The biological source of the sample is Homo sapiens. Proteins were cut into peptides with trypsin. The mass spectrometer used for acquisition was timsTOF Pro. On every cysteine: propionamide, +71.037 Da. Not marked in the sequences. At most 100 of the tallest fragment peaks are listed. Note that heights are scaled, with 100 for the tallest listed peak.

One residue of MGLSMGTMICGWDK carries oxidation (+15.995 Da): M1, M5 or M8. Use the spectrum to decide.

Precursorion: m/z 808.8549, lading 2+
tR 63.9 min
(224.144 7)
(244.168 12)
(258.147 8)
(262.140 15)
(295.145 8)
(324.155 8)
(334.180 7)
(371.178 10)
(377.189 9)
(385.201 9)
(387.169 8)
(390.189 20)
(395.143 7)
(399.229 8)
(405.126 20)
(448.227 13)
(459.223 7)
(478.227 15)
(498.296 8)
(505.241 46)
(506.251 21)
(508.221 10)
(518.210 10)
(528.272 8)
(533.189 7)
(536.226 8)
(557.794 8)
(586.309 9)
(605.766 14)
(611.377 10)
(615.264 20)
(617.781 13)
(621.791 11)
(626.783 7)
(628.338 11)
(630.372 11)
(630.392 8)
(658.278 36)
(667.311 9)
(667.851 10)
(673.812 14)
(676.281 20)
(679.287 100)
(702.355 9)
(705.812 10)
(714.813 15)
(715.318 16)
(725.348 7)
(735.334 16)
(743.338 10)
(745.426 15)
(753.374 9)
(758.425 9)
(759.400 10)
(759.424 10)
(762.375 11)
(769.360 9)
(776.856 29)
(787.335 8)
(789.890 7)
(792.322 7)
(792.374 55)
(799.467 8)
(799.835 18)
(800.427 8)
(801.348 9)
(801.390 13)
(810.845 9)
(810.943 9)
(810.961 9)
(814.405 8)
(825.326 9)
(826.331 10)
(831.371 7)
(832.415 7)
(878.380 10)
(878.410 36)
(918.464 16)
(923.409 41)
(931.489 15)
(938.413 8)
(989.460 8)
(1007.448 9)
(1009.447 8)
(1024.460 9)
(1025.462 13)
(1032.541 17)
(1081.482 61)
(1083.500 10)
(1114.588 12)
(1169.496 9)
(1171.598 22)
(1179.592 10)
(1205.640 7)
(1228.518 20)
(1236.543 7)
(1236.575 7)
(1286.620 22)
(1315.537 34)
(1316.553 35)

The evidence from y7 at 923.409, y8 at 1024.460 and y9 at 1081.482 fits M5 and not M8. Fits M5, not M1: y11²⁺ at 658.278, y10 at 1228.518 and y11 at 1315.537. The modification is located at M5, i.e. MGLSM[Oxidation]GTMICGWDK.

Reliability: secure
Peak assignments: 258.147 [internal-GLS], 262.140 [y2], 371.178 [b4-H2O], 448.227 [y3], 505.241 [y4], 518.210 [b5-H2O], 536.226 [b5], 605.766 [y10-H2O²⁺], 658.278 [y11²⁺], 676.281 [b7-H2O], 679.287 [y5], 705.812 [y12-H2O²⁺], 714.813 [y12²⁺], 715.318 [y12²⁺ iso1], 743.338 [y13²⁺], 776.856 [precursor-CH4SO²⁺], 792.374 [y6], 799.835 [precursor-H2O²⁺], 825.326 [b8], 923.409 [y7], 938.413 [b9], 1007.448 [y8-NH3], 1024.460 [y8], 1081.482 [y9], 1169.496 [b11], 1228.518 [y10], 1315.537 [y11]